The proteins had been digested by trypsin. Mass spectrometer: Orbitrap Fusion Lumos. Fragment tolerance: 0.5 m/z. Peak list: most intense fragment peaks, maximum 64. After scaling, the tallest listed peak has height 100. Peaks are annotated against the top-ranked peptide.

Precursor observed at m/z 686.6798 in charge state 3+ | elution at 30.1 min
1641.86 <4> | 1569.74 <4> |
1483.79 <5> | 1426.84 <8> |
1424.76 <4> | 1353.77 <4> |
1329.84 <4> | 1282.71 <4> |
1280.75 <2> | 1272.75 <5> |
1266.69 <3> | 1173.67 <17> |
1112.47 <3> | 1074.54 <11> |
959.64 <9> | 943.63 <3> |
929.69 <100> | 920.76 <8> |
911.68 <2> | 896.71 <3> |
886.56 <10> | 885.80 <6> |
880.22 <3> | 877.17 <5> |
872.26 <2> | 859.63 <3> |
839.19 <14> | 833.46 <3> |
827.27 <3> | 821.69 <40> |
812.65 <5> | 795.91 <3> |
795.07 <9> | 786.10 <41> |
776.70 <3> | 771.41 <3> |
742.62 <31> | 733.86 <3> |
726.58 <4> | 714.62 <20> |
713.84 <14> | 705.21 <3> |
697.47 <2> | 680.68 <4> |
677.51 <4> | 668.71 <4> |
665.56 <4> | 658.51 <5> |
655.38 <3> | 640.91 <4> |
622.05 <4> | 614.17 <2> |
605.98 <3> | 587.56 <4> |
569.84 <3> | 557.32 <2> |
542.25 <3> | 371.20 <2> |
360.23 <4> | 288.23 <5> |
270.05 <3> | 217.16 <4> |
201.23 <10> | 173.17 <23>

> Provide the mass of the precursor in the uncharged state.
Applying (m/z − 1.00728) × 3 yields 2057.018 Da.

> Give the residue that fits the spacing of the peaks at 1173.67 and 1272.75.
It works out to 99.08, which fits valine (V) (residue mass 99.07).

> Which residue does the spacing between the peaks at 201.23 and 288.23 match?
Between the peaks lies a gap of 87.00, matching serine (S), for which the residue mass is 87.03.

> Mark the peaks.
360.23 y4+, 658.51 y7+ +RAA, 959.64 y9+ +WD, 1074.54 y10+ +D, 1173.67 y11+ +V, 587.56 y11++, 1272.75 y12+ +V, 1329.84 y13+ +G, 665.56 y13++, 1426.84 y14+ +P, 713.84 y14++, 1483.79 y15+ +G, 742.62 y15++, 786.10 y16++ +S, 1641.86 y17+ +A, 821.69 y17++, 929.69 y19++ +SE, 201.23 b2+ +TV, 288.23 b3+ +S, 557.32 b6-H2O+, 173.17 a2+

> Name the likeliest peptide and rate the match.
TVSEASGPGVVDWDRAAAAAK, high, 99%

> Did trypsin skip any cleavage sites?
Uncut after R15; total 1.

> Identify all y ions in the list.
y4, y7, y9, y10, y11, y12, y13, y14, y15, y16, y17 and y19.

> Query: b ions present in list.
b2 and b3.

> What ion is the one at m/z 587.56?
m/z 587.56 is y11++: the last 11 residues (VDWDRAAAAAK), charge 2+.